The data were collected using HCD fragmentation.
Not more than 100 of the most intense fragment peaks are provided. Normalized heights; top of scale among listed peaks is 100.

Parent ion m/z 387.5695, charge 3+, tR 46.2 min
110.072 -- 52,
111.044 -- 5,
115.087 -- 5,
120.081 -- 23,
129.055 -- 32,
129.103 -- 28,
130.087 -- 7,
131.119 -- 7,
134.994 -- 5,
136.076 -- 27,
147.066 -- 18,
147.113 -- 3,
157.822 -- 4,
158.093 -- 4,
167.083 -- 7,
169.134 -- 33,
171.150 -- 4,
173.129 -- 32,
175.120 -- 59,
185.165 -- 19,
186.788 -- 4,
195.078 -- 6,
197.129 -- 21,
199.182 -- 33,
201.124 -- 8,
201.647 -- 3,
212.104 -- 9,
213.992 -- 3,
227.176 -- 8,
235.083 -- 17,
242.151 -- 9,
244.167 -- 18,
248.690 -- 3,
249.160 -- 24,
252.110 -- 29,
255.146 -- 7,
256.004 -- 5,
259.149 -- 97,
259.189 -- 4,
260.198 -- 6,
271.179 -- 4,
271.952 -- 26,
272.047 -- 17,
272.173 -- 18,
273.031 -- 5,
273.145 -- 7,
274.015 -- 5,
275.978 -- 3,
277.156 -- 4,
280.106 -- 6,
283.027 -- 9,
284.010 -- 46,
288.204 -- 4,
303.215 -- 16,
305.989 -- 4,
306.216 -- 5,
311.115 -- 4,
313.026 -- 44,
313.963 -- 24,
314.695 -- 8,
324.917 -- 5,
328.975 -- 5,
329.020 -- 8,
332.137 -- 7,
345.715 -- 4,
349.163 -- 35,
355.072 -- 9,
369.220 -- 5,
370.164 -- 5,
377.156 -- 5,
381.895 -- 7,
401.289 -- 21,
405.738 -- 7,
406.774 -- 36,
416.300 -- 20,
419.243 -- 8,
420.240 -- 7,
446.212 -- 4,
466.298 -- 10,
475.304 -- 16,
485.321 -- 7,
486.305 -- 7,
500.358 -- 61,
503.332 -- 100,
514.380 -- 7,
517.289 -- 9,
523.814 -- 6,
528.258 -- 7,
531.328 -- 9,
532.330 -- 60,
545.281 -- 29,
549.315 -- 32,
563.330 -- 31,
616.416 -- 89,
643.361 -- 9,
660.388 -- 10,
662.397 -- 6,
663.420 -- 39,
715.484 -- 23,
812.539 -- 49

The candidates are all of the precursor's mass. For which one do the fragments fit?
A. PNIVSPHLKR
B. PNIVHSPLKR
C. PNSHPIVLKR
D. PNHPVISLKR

D, sequence PNHPVISLKR.

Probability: 0.99
Peak identities: imm. H (110.072); y1-NH3 (158.093); y1 (175.120); b2-NH3 (195.078); b2 (212.104); b5²⁺ (273.145); y2 (303.215); b3-NH3 (332.137); b3 (349.163); parent-NH3³⁺ (381.895); y7²⁺ (406.774); y3 (416.300); b4 (446.212); y8-H2O²⁺ (466.298); y8²⁺ (475.304); y4-H2O (485.321); y4-NH3 (486.305); y4 (503.332); a5 (517.289); y9-NH3²⁺ (523.814); b5-NH3 (528.258); y9²⁺ (532.330); b5 (545.281); y5 (616.416); y6 (715.484); y7 (812.539)